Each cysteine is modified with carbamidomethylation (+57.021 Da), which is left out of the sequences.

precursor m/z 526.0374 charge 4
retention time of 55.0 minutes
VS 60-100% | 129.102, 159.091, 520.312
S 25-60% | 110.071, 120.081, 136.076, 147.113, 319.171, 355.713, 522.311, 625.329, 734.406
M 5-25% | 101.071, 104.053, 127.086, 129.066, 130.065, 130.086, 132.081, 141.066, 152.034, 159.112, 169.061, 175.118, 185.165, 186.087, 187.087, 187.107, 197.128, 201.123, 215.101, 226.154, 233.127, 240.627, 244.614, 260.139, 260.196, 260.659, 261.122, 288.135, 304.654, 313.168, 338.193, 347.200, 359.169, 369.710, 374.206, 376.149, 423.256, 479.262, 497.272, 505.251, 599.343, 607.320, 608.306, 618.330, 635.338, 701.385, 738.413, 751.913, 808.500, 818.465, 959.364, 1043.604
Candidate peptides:
1. GQQSVVTWATPKLSEDKVK (highly likely)
Mods: none
Molecular formula: C93H153N25O30
Error: -0.5 ppm
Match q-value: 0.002
Stretches of unproven order: G1-Q2, Q3-V6, W8-T10, P11-K12, L13-V18
Peak identities: immonium Q (101.071), y1-18 (129.102), y1-17 (130.086), y1 (147.113), immonium W (159.091), b2-17 (169.061), b2 (186.087), y9^2+ (522.311), y11-18^2+ (599.343), y12^2+ (701.385), y13^2+ (751.913), y7 (818.465), y9 (1043.604)

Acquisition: The proteins had been digested by trypsin. Peptides were fragmented with HCD and the spectra were recorded on Q Exactive HF.